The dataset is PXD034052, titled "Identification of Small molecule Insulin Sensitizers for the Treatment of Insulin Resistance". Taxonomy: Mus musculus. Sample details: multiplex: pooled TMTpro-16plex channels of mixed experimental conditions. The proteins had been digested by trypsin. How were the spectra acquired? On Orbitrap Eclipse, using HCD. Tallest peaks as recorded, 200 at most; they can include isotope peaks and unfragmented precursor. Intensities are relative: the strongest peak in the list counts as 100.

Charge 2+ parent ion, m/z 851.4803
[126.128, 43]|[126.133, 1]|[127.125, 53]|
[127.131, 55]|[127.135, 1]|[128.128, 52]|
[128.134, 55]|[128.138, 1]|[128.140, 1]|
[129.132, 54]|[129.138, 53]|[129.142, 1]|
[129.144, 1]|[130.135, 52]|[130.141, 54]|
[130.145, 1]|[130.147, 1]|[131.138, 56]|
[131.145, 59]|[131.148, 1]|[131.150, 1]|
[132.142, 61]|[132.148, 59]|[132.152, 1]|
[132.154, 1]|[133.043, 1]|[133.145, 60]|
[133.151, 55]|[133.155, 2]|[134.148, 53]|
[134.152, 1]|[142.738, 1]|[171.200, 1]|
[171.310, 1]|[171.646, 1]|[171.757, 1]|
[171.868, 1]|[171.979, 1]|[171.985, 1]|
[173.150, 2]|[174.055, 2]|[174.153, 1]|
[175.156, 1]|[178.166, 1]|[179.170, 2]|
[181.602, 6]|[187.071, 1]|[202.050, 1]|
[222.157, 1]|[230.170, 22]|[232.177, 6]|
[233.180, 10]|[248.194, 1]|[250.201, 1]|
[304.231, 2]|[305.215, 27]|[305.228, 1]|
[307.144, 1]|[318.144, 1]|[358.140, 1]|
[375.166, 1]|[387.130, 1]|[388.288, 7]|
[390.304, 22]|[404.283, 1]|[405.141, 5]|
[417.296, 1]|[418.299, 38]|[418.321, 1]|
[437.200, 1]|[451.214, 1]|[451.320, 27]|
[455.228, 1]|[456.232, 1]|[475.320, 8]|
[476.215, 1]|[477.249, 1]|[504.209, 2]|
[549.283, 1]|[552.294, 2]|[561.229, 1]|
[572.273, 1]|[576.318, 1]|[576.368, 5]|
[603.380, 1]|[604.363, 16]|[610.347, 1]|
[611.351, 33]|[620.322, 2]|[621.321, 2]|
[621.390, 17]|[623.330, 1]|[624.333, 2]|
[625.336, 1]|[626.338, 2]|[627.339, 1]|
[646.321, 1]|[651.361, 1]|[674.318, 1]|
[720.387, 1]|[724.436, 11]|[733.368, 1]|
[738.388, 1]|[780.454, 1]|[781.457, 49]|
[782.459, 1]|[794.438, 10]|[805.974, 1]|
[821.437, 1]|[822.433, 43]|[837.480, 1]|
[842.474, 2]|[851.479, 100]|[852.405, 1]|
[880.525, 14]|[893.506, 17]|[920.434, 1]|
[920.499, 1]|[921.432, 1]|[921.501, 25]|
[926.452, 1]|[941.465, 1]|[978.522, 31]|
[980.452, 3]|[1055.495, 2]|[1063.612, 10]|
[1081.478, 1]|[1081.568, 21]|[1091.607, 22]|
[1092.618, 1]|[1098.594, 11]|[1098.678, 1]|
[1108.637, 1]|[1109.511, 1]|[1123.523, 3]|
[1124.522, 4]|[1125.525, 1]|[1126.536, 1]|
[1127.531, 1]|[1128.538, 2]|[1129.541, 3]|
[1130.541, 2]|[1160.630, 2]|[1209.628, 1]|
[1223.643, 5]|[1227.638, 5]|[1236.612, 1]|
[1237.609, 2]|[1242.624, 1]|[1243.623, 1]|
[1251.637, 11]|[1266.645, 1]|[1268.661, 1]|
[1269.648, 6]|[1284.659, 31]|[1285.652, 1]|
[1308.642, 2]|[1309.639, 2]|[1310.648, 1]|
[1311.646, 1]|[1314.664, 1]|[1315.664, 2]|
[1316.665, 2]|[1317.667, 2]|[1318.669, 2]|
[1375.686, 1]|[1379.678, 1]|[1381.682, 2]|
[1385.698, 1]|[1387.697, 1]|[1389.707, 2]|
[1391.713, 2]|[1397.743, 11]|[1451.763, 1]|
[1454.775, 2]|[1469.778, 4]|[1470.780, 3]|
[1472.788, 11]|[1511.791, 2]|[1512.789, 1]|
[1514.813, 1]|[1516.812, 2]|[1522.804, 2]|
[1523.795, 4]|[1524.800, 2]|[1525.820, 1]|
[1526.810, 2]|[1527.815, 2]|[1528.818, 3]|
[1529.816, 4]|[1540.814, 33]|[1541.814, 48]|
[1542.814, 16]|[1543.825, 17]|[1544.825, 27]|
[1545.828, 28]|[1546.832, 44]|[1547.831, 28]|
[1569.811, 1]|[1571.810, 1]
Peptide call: [TMTpro]-LGEW[Dioxidation]VGLC[Carbamidomethyl]K[TMTpro]
How sure: high
Other contenders: none
Modifications: a TMTpro tag on the N-terminus, dioxidation on W4, carbamidomethylation on C8 and a TMTpro tag on K9; Molecular formula: C64[13C]14H126N14[15N]4O21S; Precursor mass error: +2.6 ppm; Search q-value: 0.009; From protein: Small ribosomal subunit protein eS12 (Rps12, P63323); Protein positions: 85-93; Residues the ladder does not order: none
Peaks accounted for:
* 126.13 = reporter ion
* 126.13 = reporter ion
* 127.13 = reporter ion
* 127.13 = reporter ion
* 127.14 = reporter ion
* 128.13 = reporter ion
* 128.13 = reporter ion
* 128.14 = reporter ion
* 128.14 = reporter ion
* 129.13 = reporter ion
* 129.14 = reporter ion
* 129.14 = reporter ion
* 129.14 = reporter ion
* 130.14 = reporter ion
* 130.14 = reporter ion
* 130.15 = reporter ion
* 130.15 = reporter ion
* 131.14 = reporter ion
* 131.15 = reporter ion
* 131.15 = reporter ion
* 131.15 = reporter ion
* 132.14 = reporter ion
* 132.15 = reporter ion
* 132.15 = reporter ion
* 132.15 = reporter ion
* 133.04 = imm(C(cam))
* 133.15 = reporter ion
* 133.15 = reporter ion
* 133.16 = reporter ion
* 134.15 = reporter ion
* 134.15 = reporter ion
* 187.07 = int(GE)
* 305.22 = tag ion
* 318.14 = int(W[Dioxidation]V)
* 375.17 = int(W[Dioxidation]VG)
* 387.13 = int(GEW[Dioxidation]-H2O)
* 390.30 = a1
* 405.14 = int(GEW[Dioxidation])
* 418.30 = b1
* 451.32 = y1
* 475.32 = b2
* 504.21 = int(GEW[Dioxidation]V)
* 576.37 = a3
* 604.36 = b3
* 611.35 = y2
* 724.44 = y3
* 781.46 = y4
* 782.46 = y4 isotope
* 794.44 = a4
* 822.43 = b4
* 842.47 = precursor-H2O^2
* 851.48 = precursor^2
* 880.53 = y5
* 893.51 = a5
* 921.50 = b5
* 978.52 = b6
* 1063.61 = a7
* 1081.57 = y6-NH3
* 1091.61 = b7
* 1092.62 = b7 isotope
* 1098.59 = y6
* 1209.63 = y7-H2O
* 1223.64 = a8
* 1227.64 = y7
* 1251.64 = b8
* 1266.65 = y8-H2O
* 1284.66 = y8
* 1285.65 = y8 isotope